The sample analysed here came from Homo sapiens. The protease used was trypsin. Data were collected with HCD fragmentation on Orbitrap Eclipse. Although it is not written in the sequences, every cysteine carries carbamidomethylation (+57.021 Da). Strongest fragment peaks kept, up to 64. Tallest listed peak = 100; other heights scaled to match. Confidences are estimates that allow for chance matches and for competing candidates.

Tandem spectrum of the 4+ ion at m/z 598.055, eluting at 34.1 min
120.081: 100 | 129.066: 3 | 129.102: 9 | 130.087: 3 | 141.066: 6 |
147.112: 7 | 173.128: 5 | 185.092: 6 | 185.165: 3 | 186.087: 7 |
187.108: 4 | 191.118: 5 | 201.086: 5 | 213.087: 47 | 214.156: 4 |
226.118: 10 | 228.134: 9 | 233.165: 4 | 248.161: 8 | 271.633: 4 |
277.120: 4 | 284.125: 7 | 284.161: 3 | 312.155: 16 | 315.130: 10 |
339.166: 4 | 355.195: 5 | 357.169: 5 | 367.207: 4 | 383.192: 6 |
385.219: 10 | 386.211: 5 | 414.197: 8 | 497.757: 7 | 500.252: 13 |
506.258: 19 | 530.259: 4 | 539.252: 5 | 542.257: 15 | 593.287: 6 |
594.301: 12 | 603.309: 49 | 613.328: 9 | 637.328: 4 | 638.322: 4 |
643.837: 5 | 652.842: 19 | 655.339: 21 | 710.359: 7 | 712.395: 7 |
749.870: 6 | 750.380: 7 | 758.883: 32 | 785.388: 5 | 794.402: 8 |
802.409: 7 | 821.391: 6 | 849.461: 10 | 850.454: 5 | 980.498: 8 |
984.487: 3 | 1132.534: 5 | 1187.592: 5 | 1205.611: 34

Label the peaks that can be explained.
mz,ion
147.112,y(1) +K
248.161,y(2) +T
385.219,y(3) +H
500.252,y(4) +D
613.328,y(5) +I
712.395,y(6) +V
849.461,y(7) +H
980.498,y(8) +M
1205.611,y(10) +PQ
603.309,y(10)^2+
652.842,y(11)^2+ +V
710.359,y(12)^2+ +D
758.883,y(13)^2+ +P
506.258,y(13)^3+
794.402,y(14)^2+ +A
186.087,b(3) +GGA
315.130,b(4) +E
414.197,b(5) +V
542.257,b(6) +Q
655.339,b(7) +I
802.409,b(8) +F
129.102,y(1)-18
130.087,y(1)-17
367.207,y(3)-18
1187.592,y(10)-18
594.301,y(10)-18^2+
643.837,y(11)-18^2+
637.328,b(7)-18
785.388,b(8)-17
129.066,int GA
185.092,int PD-28
201.086,int AE
213.087,int PD
226.118,int PQ
228.134,int VQ
284.125,int APD
312.155,int PDV
383.192,int APDV
593.287,int PQMHV
120.081,imm F

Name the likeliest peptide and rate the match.
GGAEVQIFAPDVPQMHVIDHTK
Conf.: 0.99
Runners-up: none in contention

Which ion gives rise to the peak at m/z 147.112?
m/z 147.112 is assigned as y(1), that is, the last residue (K), charge 1+.

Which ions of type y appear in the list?
y1, y2, y3, y4, y5, y6, y7, y8, y10, y11, y12, y13 and y14.

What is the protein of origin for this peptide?
Glutamine amidotransferase-like class 1 domain-containing protein 3, mitochondrial (GATD3, P0DPI2), residues 73 to 94.